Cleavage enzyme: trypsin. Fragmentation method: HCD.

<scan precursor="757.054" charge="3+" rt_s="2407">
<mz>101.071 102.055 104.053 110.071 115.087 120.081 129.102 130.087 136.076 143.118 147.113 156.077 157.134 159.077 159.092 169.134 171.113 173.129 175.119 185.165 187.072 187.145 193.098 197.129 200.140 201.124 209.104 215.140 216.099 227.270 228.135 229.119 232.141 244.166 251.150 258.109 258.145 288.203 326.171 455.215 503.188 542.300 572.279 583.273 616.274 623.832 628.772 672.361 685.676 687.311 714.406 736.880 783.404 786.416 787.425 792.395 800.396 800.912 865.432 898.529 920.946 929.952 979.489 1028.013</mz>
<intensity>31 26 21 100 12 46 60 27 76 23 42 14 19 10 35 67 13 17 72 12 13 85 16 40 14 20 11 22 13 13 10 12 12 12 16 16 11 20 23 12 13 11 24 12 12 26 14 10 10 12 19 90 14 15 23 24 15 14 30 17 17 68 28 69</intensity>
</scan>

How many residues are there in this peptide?
It contains 19 residues.

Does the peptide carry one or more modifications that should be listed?
None to report.

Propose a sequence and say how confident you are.
TIPVEEQPEYPGNLELERR (confidence 99%)

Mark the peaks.
immonium Q: 101.071
immonium E: 102.055
immonium Y: 136.076
y1: 175.119
a2: 187.145
b2-18: 197.129
b2: 215.140
internal-PVE: 326.171
internal-PVEE: 455.215
y9(2+): 542.300
internal-PVEEQ: 583.273
y10(2+): 623.832
y17(3+): 685.676
y12(2+): 736.880
y13-17(2+): 792.395
y13(2+): 800.912
y14(2+): 865.432
y15-18(2+): 920.946
y15(2+): 929.952
y16(2+): 979.489
y17(2+): 1028.013